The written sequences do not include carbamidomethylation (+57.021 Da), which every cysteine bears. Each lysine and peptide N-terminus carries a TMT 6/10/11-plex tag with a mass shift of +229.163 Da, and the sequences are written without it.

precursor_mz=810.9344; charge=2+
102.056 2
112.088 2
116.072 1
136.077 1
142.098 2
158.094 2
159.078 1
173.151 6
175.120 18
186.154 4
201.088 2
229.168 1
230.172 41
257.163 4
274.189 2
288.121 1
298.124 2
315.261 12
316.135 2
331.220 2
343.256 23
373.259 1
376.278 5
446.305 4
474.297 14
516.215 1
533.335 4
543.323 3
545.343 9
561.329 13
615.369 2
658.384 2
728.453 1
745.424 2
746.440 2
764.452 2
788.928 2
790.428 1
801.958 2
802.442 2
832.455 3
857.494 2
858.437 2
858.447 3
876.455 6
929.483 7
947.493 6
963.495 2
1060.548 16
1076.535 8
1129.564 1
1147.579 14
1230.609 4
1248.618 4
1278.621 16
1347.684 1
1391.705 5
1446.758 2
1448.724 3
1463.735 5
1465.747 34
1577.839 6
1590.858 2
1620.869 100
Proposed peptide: LMSPMSAEATVVR 99%
Formula: C66[13C]4H122N17[15N]O21S2
Theoretical neutral mass: 1619.8578 Da
Matched intensity: 79%
Cleavages seen: 12 of 12
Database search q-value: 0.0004
Organism: Cupriavidus necator
Measured neutral mass: 1619.854 Da
Annotated peaks: 102.056 [imm. E], 112.088 [imm. R-NH3], 158.094 [y1-NH3+], 159.078 [internal SA], 175.120 [y1+], 201.088 [internal AE], 230.172 [tag ion], 257.163 [y2-NH3+], 274.189 [y2+], 288.121 [internal SAE], 298.124 [internal MSP-H2O], 315.261 [a1+], 316.135 [internal MSP], 343.256 [b1+], 373.259 [y3+], 446.305 [a2+], 474.297 [b2+], 516.215 [internal PMSAE], 533.335 [a3+], 543.323 [b3-H2O+], 545.343 [y5+], 561.329 [b3+], 658.384 [b4+], 745.424 [y7+], 832.455 [y8+], 858.437 [b6-H2O+], 876.455 [b6+], 929.483 [b7-H2O+], 947.493 [b7+], 963.495 [y9+], 1060.548 [y10+], 1076.535 [b8+], 1129.564 [b9-H2O+], 1147.579 [b9+], 1230.609 [b10-H2O+], 1248.618 [b10+], 1278.621 [y12+], 1347.684 [b11+], 1446.758 [b12+], 1620.869 [prec+]

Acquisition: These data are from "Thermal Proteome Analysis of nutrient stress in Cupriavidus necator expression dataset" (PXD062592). Sample species: Cupriavidus necator H16. Proteolysis: trypsin. MS instrument: Q Exactive. Multiply charged fragments may be listed at their singly charged m/z, since the data were charge-deconvoluted.